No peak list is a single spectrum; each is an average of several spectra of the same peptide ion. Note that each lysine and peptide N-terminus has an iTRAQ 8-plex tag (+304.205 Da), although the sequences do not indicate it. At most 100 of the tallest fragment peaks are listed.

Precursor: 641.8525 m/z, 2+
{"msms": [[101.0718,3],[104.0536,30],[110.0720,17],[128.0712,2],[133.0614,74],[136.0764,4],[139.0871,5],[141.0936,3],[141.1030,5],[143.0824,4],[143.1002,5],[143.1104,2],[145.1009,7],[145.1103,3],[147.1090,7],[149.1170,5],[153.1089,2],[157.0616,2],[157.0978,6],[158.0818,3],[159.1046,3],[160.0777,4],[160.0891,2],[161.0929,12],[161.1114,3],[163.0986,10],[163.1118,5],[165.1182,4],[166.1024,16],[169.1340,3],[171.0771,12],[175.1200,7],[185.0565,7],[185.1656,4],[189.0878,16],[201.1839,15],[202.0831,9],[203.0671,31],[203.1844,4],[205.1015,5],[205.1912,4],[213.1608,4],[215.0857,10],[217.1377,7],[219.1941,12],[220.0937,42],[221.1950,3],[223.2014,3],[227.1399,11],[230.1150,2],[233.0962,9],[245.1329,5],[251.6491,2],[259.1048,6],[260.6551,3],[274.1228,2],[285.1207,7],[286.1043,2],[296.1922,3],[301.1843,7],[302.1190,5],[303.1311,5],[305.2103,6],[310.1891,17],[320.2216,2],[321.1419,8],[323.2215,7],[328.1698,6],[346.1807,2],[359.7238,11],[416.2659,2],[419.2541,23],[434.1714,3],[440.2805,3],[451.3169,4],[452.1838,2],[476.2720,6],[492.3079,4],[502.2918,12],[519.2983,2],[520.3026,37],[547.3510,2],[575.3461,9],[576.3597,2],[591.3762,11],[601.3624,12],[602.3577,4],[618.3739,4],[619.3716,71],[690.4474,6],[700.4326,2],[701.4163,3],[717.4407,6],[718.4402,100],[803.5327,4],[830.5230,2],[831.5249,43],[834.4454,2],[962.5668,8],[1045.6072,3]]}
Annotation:
* 133.0614 = y1+ +N
* 220.0937 = y2+ +S
* 321.1419 = y3+ +T
* 452.1838 = y4+ +M
* 419.2541 = b1+ +N
* 520.3026 = b2+ +T
* 619.3716 = b3+ +V
* 718.4402 = b4+ +V
* 831.5249 = b5+ +I
* 962.5668 = b6+ +M
* 202.0831 = y2-H2O+
* 203.0671 = y2-NH3+
* 303.1311 = y3-H2O+
* 434.1714 = y4-H2O+
* 502.2918 = b2-H2O+
* 601.3624 = b3-H2O+
* 700.4326 = b4-H2O+
* 701.4163 = b4-NH3+
* 1045.6072 = b7-H2O+
* 492.3079 = a2+
* 591.3762 = a3+
* 690.4474 = a4+
* 803.5327 = a5+
* 161.0929 = TS-CO internal
* 171.0771 = TS-H2O internal
* 185.1656 = VI-CO internal
* 189.0878 = TS internal
* 205.1015 = MT-CO internal
* 213.1608 = VI internal
* 215.0857 = MT-H2O internal
* 217.1377 = IM-CO internal
* 233.0962 = MT internal
* 245.1329 = IM internal
* 328.1698 = IMT-H2O internal
* 346.1807 = IMT internal
* 104.0536 = imm(M)
* 305.2103 = intact tag
* 602.3577 = b3-H2O+ iso1
Candidate: NTVVIMTSN
Certainty: 99%
Molecular formula: C47[13C]7H95N14[15N]O18S
Calculated mass: 1281.6905 Da
Backbone bonds with an ion: 8 of 8
Organism: Escherichia coli

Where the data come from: Sample species: Escherichia coli. These are HCD spectra.